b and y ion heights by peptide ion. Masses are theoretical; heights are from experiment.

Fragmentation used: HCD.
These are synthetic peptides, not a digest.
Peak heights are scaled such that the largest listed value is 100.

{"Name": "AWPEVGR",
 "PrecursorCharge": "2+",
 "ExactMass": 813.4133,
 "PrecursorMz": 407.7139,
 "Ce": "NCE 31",
 "ions": [[175.119,5,"y(1)"],[232.140,3,"y(2)"],[258.124,15,"b(2)"],[279.156,41,"y(5)^2"],[331.209,26,"y(3)"],[460.251,22,"y(4)"],[557.304,100,"y(5)"],[640.309,4,"b(6)"]]}

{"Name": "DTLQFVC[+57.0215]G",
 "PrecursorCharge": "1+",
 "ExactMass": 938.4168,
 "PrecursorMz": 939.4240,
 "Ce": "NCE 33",
 "ions": [[217.082,46,"b(2)"],[236.070,100,"y(2)"],[330.166,41,"b(3)"],[335.138,16,"y(3)"],[458.225,92,"b(4)"],[482.207,6,"y(4)"],[605.293,72,"b(5)"],[610.265,2,"y(5)"],[704.361,8,"b(6)"]]}

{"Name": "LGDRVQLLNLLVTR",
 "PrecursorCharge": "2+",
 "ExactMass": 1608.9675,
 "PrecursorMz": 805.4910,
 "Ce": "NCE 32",
 "ions": [[175.119,37,"y(1)"],[276.167,10,"y(2)"],[375.235,7,"y(3)"],[442.241,18,"b(4)"],[448.272,7,"b(8)^2"],[488.319,6,"y(4)"],[505.293,20,"b(9)^2"],[541.309,6,"b(5)"],[561.835,24,"b(10)^2"],[601.403,6,"y(5)"],[618.377,4,"b(11)^2"],[662.925,100,"y(11)^2"],[669.368,5,"b(6)"],[715.446,13,"y(6)"],[782.452,9,"b(7)"],[828.530,22,"y(7)"],[895.536,7,"b(8)"],[941.614,23,"y(8)"],[1009.579,14,"b(9)"],[1069.673,40,"y(9)"],[1122.663,15,"b(10)"],[1168.741,31,"y(10)"],[1235.747,17,"b(11)"],[1334.815,8,"b(12)"],[1435.863,11,"b(13)"]]}

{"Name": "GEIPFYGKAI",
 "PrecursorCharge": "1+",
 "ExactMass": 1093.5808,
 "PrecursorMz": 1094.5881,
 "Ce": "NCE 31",
 "ions": [[187.071,6,"b(2)"],[203.139,2,"y(2)"],[300.155,15,"b(3)"],[331.234,21,"y(3)"],[388.255,30,"y(4)"],[397.208,12,"b(4)"],[544.277,8,"b(5)"],[551.319,34,"y(5)"],[698.387,5,"y(6)"],[707.340,17,"b(6)"],[764.361,10,"b(7)"],[795.440,100,"y(7)"],[892.456,4,"b(8)"],[908.524,12,"y(8)"],[963.493,35,"b(9)"]]}

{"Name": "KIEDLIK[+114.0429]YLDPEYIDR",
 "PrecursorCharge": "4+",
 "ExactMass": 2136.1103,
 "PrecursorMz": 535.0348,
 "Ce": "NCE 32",
 "ions": [[175.119,19,"y(1)"],[202.119,2,"y(3)^2"],[242.186,3,"b(2)"],[283.650,7,"y(4)^2"],[290.146,19,"y(2)"],[371.229,7,"b(3)"],[396.698,24,"y(6)^2"],[403.230,45,"y(3)"],[454.211,3,"y(7)^2"],[477.785,2,"b(7)^2"],[486.256,16,"b(4)"],[559.316,3,"b(8)^2"],[566.293,100,"y(4)"],[599.340,51,"b(5)"],[615.858,2,"b(9)^2"],[673.372,9,"b(10)^2"],[695.336,16,"y(5)"],[712.424,32,"b(6)"],[713.354,10,"y(10)^2"],[721.898,2,"b(11)^2"],[769.896,2,"y(11)^2"],[786.419,5,"b(12)^2"],[792.389,37,"y(6)"],[867.951,1,"b(13)^2"],[907.416,10,"y(7)"],[954.562,9,"b(7)"],[1020.500,10,"y(8)"],[1117.625,3,"b(8)"],[1183.563,4,"y(9)"],[1230.709,1,"b(9)"],[1345.736,3,"b(10)"]]}

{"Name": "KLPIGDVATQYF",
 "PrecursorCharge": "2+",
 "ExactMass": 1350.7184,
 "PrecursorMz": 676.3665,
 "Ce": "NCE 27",
 "ions": [[166.086,30,"y(1)"],[242.186,13,"b(2)"],[329.150,68,"y(2)"],[362.224,1,"b(7)^2"],[397.742,3,"b(8)^2"],[448.266,7,"b(9)^2"],[452.323,8,"b(4)"],[457.208,4,"y(3)"],[509.345,1,"b(5)"],[512.295,8,"b(10)^2"],[558.256,2,"y(4)"],[593.827,11,"b(11)^2"],[624.372,7,"b(6)"],[629.293,1,"y(5)"],[723.440,15,"b(7)"],[794.477,26,"b(8)"],[895.525,22,"b(9)"],[900.410,1,"y(8)"],[1023.583,100,"b(10)"],[1110.547,10,"y(10)"],[1186.647,14,"b(11)"]]}

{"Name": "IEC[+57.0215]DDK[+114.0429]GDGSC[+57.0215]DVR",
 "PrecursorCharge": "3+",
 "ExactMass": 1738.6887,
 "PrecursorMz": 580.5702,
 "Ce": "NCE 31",
 "ions": [[175.119,19,"y(1)"],[243.134,73,"b(2)"],[274.187,100,"y(2)"],[275.126,6,"y(4)^2"],[318.642,5,"y(5)^2"],[347.153,2,"y(6)^2"],[389.214,16,"y(3)"],[403.165,9,"b(3)"],[404.666,2,"y(7)^2"],[433.177,2,"y(8)^2"],[438.182,2,"b(6)^2"],[518.192,4,"b(4)"],[524.206,2,"b(8)^2"],[549.245,31,"y(4)"],[554.246,22,"y(9)^2"],[611.759,16,"y(10)^2"],[633.218,23,"b(5)"],[636.277,21,"y(5)"],[669.273,16,"y(11)^2"],[693.298,74,"y(6)"],[749.288,86,"y(12)^2"],[808.325,33,"y(7)"],[813.810,35,"y(13)^2"],[865.347,94,"y(8)"],[875.356,2,"b(6)"],[932.378,1,"b(7)"],[1107.485,8,"y(9)"],[1222.512,5,"y(10)"],[1337.539,4,"y(11)"]]}

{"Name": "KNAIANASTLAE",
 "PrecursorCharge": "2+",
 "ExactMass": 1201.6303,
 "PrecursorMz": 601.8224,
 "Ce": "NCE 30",
 "ions": [[148.060,73,"y(1)"],[219.098,100,"y(2)"],[243.145,1,"b(2)"],[306.677,3,"b(6)^2"],[314.182,6,"b(3)"],[332.182,10,"y(3)"],[342.195,14,"b(7)^2"],[385.711,4,"b(8)^2"],[433.229,4,"y(4)"],[436.235,8,"b(9)^2"],[492.777,2,"b(10)^2"],[498.303,11,"b(5)"],[520.261,2,"y(5)"],[528.296,3,"b(11)^2"],[612.346,12,"b(6)"],[683.383,16,"b(7)"],[770.416,14,"b(8)"],[776.378,2,"y(8)"],[871.463,71,"b(9)"],[984.547,36,"b(10)"],[1055.584,11,"b(11)"]]}

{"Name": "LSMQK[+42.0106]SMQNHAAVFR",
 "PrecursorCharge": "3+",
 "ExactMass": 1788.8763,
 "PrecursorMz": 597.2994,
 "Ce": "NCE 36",
 "ions": [[175.119,63,"y(1)"],[201.123,47,"b(2)"],[322.187,41,"y(2)"],[350.698,14,"y(6)^2"],[407.720,7,"y(7)^2"],[421.256,35,"y(3)"],[492.293,85,"y(4)"],[537.269,30,"y(9)^2"],[563.330,90,"y(5)"],[580.785,72,"y(10)^2"],[665.838,87,"y(11)^2"],[700.389,77,"y(6)"],[795.387,8,"y(13)^2"],[814.432,64,"y(7)"],[942.490,71,"y(8)"],[1073.531,38,"y(9)"],[1160.563,100,"y(10)"],[1330.668,11,"y(11)"]]}

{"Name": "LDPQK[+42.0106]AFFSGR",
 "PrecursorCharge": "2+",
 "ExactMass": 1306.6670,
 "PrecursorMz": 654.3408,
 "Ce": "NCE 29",
 "ions": [[229.118,2,"b(2)"],[319.172,2,"y(3)"],[466.241,4,"y(4)"],[491.759,2,"y(8)^2"],[540.285,100,"y(9)^2"],[597.799,3,"y(10)^2"],[613.309,6,"y(5)"],[624.335,2,"b(5)"],[684.346,12,"y(6)"],[695.372,1,"b(6)"],[854.452,12,"y(7)"],[982.510,3,"y(8)"],[1079.563,8,"y(9)"]]}

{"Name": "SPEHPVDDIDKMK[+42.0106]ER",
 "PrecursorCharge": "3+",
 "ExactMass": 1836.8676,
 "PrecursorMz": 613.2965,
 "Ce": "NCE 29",
 "ions": [[175.119,9,"y(1)"],[185.092,8,"b(2)"],[303.157,2,"y(4)^2"],[304.162,6,"y(2)"],[314.135,3,"b(3)"],[367.205,16,"y(5)^2"],[424.718,12,"y(6)^2"],[439.188,3,"b(8)^2"],[451.194,18,"b(4)"],[474.267,13,"y(3)"],[481.260,16,"y(7)^2"],[538.774,9,"y(8)^2"],[596.287,9,"y(9)^2"],[605.308,29,"y(4)"],[645.822,8,"y(10)^2"],[694.348,100,"y(11)^2"],[733.403,10,"y(5)"],[762.342,2,"b(7)"],[762.877,20,"y(12)^2"],[827.399,6,"y(13)^2"],[848.429,17,"y(6)"],[877.369,15,"b(8)"],[1105.480,6,"b(10)"],[1387.689,3,"y(11)"]]}

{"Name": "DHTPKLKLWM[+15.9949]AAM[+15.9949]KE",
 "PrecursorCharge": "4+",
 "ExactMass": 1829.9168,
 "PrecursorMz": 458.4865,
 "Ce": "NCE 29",
 "ions": [[148.060,85,"y(1)"],[253.093,85,"b(2)"],[276.155,31,"y(2)"],[283.136,15,"y(5)^2"],[290.148,8,"b(5)^2"],[346.690,8,"b(6)^2"],[354.141,54,"b(3)"],[356.654,8,"y(6)^2"],[373.882,15,"b(9)^3"],[410.737,8,"b(7)^2"],[418.219,15,"y(10)^3"],[422.894,38,"b(10)^3"],[423.191,46,"y(3)"],[446.573,38,"b(11)^3"],[460.917,23,"y(11)^3"],[470.252,23,"b(12)^3"],[493.268,15,"y(12)^3"],[494.228,69,"y(4)"],[519.263,15,"b(13)^3"],[526.951,23,"y(13)^3"],[560.319,15,"b(9)^2"],[561.962,8,"b(14)^3"],[565.265,100,"y(5)"],[570.283,23,"y(9)^2"],[626.825,31,"y(10)^2"],[633.837,8,"b(10)^2"],[669.355,15,"b(11)^2"],[704.874,8,"b(12)^2"]]}

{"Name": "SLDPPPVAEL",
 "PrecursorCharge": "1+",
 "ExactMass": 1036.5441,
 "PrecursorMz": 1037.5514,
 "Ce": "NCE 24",
 "ions": [[510.256,4,"b(5)"],[528.303,1,"y(5)"],[625.356,12,"y(6)"],[706.377,10,"b(7)"],[722.408,100,"y(7)"],[777.414,19,"b(8)"],[837.435,11,"y(8)"],[906.457,11,"b(9)"]]}